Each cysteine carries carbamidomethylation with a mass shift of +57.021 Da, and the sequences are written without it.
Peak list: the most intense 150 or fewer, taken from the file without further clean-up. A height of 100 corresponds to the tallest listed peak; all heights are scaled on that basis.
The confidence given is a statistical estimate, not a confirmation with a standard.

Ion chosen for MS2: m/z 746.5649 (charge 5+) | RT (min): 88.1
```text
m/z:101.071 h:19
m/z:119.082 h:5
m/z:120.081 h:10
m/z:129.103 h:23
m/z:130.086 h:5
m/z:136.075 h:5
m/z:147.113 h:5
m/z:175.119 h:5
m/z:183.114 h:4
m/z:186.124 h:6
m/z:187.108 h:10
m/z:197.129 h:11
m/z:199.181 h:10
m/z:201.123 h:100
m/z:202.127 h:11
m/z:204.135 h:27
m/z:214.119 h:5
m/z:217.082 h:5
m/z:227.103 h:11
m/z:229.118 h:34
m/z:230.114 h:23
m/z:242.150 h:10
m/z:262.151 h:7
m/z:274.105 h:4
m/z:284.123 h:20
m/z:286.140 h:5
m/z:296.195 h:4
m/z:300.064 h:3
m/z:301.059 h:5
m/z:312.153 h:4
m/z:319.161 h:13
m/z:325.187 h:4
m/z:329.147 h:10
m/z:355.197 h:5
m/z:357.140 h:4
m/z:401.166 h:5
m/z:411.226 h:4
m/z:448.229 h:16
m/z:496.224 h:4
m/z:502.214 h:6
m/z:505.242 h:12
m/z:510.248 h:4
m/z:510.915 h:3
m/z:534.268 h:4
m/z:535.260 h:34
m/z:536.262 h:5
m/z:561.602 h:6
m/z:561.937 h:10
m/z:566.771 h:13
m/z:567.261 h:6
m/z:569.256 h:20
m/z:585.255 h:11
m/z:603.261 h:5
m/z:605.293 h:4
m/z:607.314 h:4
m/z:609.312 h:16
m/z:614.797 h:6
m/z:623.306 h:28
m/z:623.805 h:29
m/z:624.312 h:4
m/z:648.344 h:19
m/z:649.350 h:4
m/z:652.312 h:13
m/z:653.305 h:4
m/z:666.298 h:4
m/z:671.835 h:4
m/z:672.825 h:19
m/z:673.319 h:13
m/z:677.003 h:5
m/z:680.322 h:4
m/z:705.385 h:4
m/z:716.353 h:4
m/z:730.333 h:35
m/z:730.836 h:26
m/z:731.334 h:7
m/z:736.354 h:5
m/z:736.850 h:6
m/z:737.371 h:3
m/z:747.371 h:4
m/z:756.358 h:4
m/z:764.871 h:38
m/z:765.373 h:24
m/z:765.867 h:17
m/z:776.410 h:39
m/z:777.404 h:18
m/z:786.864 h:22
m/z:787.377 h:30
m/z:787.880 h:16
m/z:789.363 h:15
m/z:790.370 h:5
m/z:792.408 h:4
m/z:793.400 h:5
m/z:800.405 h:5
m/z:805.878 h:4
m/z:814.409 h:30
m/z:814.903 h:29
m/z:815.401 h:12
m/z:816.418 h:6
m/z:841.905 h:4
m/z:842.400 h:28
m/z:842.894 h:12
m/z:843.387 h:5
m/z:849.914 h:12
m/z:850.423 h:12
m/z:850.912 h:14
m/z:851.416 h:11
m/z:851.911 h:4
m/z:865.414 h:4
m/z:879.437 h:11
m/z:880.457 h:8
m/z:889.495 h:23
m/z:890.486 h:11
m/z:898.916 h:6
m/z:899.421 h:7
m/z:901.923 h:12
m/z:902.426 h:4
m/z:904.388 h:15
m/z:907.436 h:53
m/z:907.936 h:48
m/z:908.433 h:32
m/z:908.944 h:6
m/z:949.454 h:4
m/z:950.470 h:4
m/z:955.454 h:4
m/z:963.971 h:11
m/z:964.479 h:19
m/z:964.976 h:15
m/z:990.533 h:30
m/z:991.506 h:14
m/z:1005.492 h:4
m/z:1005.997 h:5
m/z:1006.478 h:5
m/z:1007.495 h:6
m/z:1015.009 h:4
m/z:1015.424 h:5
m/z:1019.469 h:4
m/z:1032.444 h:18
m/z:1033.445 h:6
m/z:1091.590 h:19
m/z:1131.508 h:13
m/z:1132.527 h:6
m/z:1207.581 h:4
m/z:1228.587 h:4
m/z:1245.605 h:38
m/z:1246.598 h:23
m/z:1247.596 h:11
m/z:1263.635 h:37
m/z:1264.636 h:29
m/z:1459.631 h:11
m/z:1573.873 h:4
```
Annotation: 147.113 -> y1, 204.135 -> y2, 319.161 -> y3, 505.242 -> y4, 652.312 -> y5, 789.363 -> y6, 904.388 -> y7, 1032.444 -> y8, 1131.508 -> y9, 672.825 -> y11^2+, 1459.631 -> y12, 730.333 -> y12^2+, 786.864 -> y13^2+, 850.912 -> y14^2+, 1132.527 -> b9, 566.771 -> b9^2+, 1245.605 -> b10, 623.306 -> b10^2+, 671.835 -> b11^2+, 448.229 -> b11^3+, 736.354 -> b12^2+, 764.871 -> b13^2+, 510.248 -> b13^3+, 814.409 -> b14^2+, 849.914 -> b15^2+, 907.436 -> b16^2+, 605.293 -> b16^3+, 963.971 -> b17^2+, 129.103 -> y1-H2O, 130.086 -> y1-NH3, 186.124 -> y2-H2O, 187.108 -> y2-NH3, 1015.424 -> y8-NH3, 841.905 -> y14-H2O^2+, 842.400 -> y14-NH3^2+, 949.454 -> y16-NH3^2+, 1006.478 -> y17-H2O^2+, 1228.587 -> b10-NH3, 614.797 -> b10-NH3^2+, 756.358 -> b13-NH3^2+, 805.878 -> b14-NH3^2+, 898.916 -> b16-NH3^2+, 955.454 -> b17-NH3^2+, 1005.492 -> b18-H2O^2+, 199.181 -> a2, 201.123 -> int(DL-CO), 214.119 -> int(VN), 227.103 -> int(PE), 229.118 -> int(DL), 230.114 -> int(TQ), 242.150 -> int(QI), 284.123 -> int(PEG), 286.140 -> int(EGV), 325.187 -> int(NLP), 329.147 -> int(DVN), 569.256 -> int(PEGVAD), 101.071 -> immonium Q, 120.081 -> immonium F, 202.127 -> int(DL-CO) 13C, 623.805 -> b10^2+ 13C, 624.312 -> b10^2+ 13C2, 730.836 -> y12^2+ 13C, 731.334 -> y12^2+ 13C2, 736.850 -> b12^2+ 13C, 765.373 -> b13^2+ 13C, 790.370 -> y6 13C, 842.894 -> y14-NH3^2+ 13C, 850.423 -> b15^2+ 13C, 851.416 -> y14^2+ 13C, 851.911 -> y14^2+ 13C2, 899.421 -> b16-NH3^2+ 13C, 907.936 -> b16^2+ 13C, 908.433 -> b16^2+ 13C2, 964.479 -> b17^2+ 13C, 964.976 -> b17^2+ 13C2, 1005.997 -> b18-H2O^2+ 13C, 1033.445 -> y8 13C, 1246.598 -> b10 13C, 1247.596 -> b10 13C2
Candidate: ILKDHNCHNLPEGVADLTQIDVNVQDHFWDGK via the M+1 peak, 90%
Modifications: only the fixed ones
Elemental formula: C163H247N47O52S
Monoisotopic mass: 3726.7849 Da
Explained intensity: 64%
Cleavages seen: 22 of 31
Protein: Scrapie-responsive protein 1 (SCRG1, O75711)
Protein positions: 32-63

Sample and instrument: Sample species: Homo sapiens. Label-free quantitative proteomics of cerebrospinal fluid from patients with neuronopathic (type 3) Gaucher disease compared with age-matched controls, to find markers of brain pathology. Each subject's CSF was injected in technical triplicate. Experimental condition: material: cerebrospinal fluid; method: label-free nanoLC-MS/MS, Q Exactive DDA Top12. MS/MS fragmentation: HCD.